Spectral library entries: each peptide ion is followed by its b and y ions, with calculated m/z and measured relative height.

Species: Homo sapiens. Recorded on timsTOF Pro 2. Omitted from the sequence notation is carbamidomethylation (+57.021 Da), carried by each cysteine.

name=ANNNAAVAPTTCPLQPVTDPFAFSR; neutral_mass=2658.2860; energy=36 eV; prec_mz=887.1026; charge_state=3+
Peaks
[409.219, 40] = y_3
[568.790, 59] = y_10++
[627.325, 58] = y_5
[632.820, 55] = y_11++
[655.316, 42] = b_7
[724.378, 51] = y_6
[726.353, 28] = b_8
[737.888, 100] = y_13++
[817.903, 66] = y_14++
[839.405, 70] = y_7
[868.427, 70] = y_15++
[940.452, 33] = y_8
[967.477, 56] = y_17++
[1002.996, 49] = y_18++
[1088.049, 72] = y_20++
[1136.573, 32] = y_10
[1185.532, 36] = b_12
[1474.769, 29] = y_13
END

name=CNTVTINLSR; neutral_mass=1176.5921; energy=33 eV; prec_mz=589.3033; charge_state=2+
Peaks
[262.151, 84] = y_2
[275.081, 79] = b_2
[375.235, 49] = y_3
[376.129, 100] = b_3
[475.197, 40] = b_4
[489.278, 29] = y_4
[576.245, 24] = b_5
[602.362, 43] = y_5
[689.329, 44] = b_6
[703.410, 63] = y_6
[802.478, 45] = y_7
[803.372, 37] = b_7
[903.526, 32] = y_8
[916.456, 3] = b_8
[1017.569, 23] = y_9
END

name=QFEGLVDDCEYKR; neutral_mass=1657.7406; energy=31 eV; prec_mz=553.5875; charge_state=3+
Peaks
[303.214, 69] = y_2
[435.692, 23] = y_6++
[493.206, 70] = y_7++
[599.282, 51] = y_9++
[627.793, 100] = y_10++
[692.314, 75] = y_11++
[755.350, 43] = y_5
[870.377, 39] = y_6
[985.404, 64] = y_7
[1084.473, 38] = y_8
END

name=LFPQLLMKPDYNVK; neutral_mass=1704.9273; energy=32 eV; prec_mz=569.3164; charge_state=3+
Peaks
[246.181, 47] = y_2
[261.160, 25] = b_2
[358.213, 28] = b_3
[360.224, 5] = y_3
[368.187, 43] = y_6++
[486.271, 6] = b_4
[523.287, 36] = y_4
[554.297, 87] = y_9++
[638.314, 11] = y_5
[674.868, 39] = y_11++
[712.439, 21] = b_6
[723.395, 100] = y_12++
[735.367, 73] = y_6
[863.462, 25] = y_7
[994.503, 26] = y_8
[1107.587, 30] = y_9
[1220.671, 10] = y_10
END

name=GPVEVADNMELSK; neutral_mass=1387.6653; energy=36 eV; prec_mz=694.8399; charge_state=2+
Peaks
[234.145, 53] = y_2
[254.150, 67] = b_3
[347.229, 53] = y_3
[383.193, 38] = b_4
[476.271, 44] = y_4
[482.261, 74] = b_5
[553.298, 89] = b_6
[607.312, 29] = y_5
[721.355, 80] = y_6
[836.382, 60] = y_7
[907.419, 74] = y_8
[913.408, 41] = b_9
[1006.487, 100] = y_9
[1042.451, 32] = b_10
[1135.530, 36] = y_10
[1234.598, 23] = y_11
END

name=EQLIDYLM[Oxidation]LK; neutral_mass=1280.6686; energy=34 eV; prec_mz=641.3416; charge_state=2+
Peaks
[258.108, 71] = b_2
[371.193, 61] = b_3
[407.232, 45] = y_3
[520.316, 52] = y_4
[683.380, 49] = y_5
[762.367, 27] = b_6
[798.407, 100] = y_6
[911.491, 82] = y_7
[1024.575, 63] = y_8
END

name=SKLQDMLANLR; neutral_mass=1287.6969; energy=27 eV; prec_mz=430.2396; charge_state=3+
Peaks
[329.218, 94] = b_3
[402.246, 87] = y_3
[457.277, 93] = b_4
[473.283, 100] = y_4
[572.304, 39] = b_5
[586.367, 85] = y_5
[703.344, 49] = b_6
[717.408, 80] = y_6
[816.428, 100] = b_7
[832.435, 15] = y_7
[1001.508, 36] = b_9
END

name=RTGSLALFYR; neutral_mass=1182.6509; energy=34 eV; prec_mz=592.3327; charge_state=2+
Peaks
[315.178, 65] = b_3
[338.182, 100] = y_2
[485.251, 50] = y_3
[515.294, 47] = b_5
[586.331, 45] = b_6
[598.335, 68] = y_4
[669.372, 41] = y_5
[699.415, 44] = b_7
[846.483, 48] = b_8
[926.509, 34] = y_8
[1009.547, 41] = b_9
[1027.557, 45] = y_9
END

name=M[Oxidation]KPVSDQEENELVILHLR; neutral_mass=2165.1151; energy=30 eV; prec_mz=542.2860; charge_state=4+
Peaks
[269.677, 48] = y_4++
[276.138, 30] = b_2
[280.149, 32] = b_5++
[288.203, 32] = y_2
[373.190, 18] = b_3
[375.753, 8] = y_6++
[425.262, 67] = y_3
[472.259, 44] = b_4
[538.346, 69] = y_4
[553.838, 57] = y_9++
[559.291, 24] = b_5
[587.756, 40] = b_10++
[618.359, 57] = y_10++
[651.430, 72] = y_5
[674.318, 35] = b_6
[746.910, 61] = y_12++
[750.498, 100] = y_6
[802.376, 31] = b_7
[847.939, 33] = y_14++
[863.583, 23] = y_7
[1060.462, 12] = b_9
END

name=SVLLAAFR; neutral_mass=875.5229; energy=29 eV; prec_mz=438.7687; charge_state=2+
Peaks
[300.192, 44] = b_3
[322.187, 30] = y_2
[393.224, 41] = y_3
[413.276, 29] = b_4
[464.262, 71] = y_4
[577.346, 100] = y_5
[690.430, 62] = y_6
END

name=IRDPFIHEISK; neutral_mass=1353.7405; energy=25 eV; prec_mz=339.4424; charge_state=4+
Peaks
[347.229, 38] = y_3
[385.219, 100] = b_3
[482.272, 46] = b_4
[613.330, 48] = y_5
[726.414, 65] = y_6
[742.425, 55] = b_6
END

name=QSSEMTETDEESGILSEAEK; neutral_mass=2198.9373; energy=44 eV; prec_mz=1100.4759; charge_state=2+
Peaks
[476.235, 100] = y_4
[563.213, 47] = b_5
[563.267, 68] = y_5
[676.351, 58] = y_6
[846.457, 37] = y_8
[933.489, 71] = y_9
[1306.601, 38] = y_12
[1407.649, 77] = y_13
[1536.691, 24] = y_14
END

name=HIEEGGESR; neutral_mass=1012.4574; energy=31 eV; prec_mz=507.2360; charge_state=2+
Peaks
[251.150, 81] = b_2
[505.237, 73] = y_5
[634.279, 30] = y_6
[763.322, 100] = y_7
[876.406, 75] = y_8
END